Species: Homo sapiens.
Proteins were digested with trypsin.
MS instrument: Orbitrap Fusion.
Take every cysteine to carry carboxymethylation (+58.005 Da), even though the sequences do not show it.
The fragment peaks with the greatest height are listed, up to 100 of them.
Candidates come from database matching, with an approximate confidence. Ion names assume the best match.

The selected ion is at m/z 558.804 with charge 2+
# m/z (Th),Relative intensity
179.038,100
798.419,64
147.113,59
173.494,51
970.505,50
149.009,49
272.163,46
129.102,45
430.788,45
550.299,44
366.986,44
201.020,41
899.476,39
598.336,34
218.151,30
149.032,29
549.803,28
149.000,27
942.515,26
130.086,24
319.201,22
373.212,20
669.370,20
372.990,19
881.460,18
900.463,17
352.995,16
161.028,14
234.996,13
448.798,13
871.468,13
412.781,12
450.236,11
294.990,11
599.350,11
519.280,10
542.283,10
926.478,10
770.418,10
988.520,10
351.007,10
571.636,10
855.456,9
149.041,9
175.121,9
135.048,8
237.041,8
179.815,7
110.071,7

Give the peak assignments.
798.419 b7+ | 147.113 y1+ | 970.505 b9+ | 129.102 y1-H2O+ | 550.299 precursor-NH3++ | 899.476 b8+ | 598.336 b5+ | 218.151 y2+ | 549.803 precursor-H2O++ | 942.515 y9-H2O+ | 130.086 y1-NH3+ | 319.201 y3+ | 669.370 b6+ | 881.460 b8-H2O+ | 871.468 a8+ | 450.236 b8++ | 519.280 y5+ | 770.418 a7+

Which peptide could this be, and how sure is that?
1) RLQAEAETAK (prob. 99%)

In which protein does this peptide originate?
Sterile alpha motif domain-containing protein 12 (SAMD12, Q8N8I0), residues 55 to 64.

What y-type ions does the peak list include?
y1, y2, y3 and y5.

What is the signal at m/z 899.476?
The peak at m/z 899.476 comes from b8+, that is, the first 8 residues (RLQAEAET), charge 1+.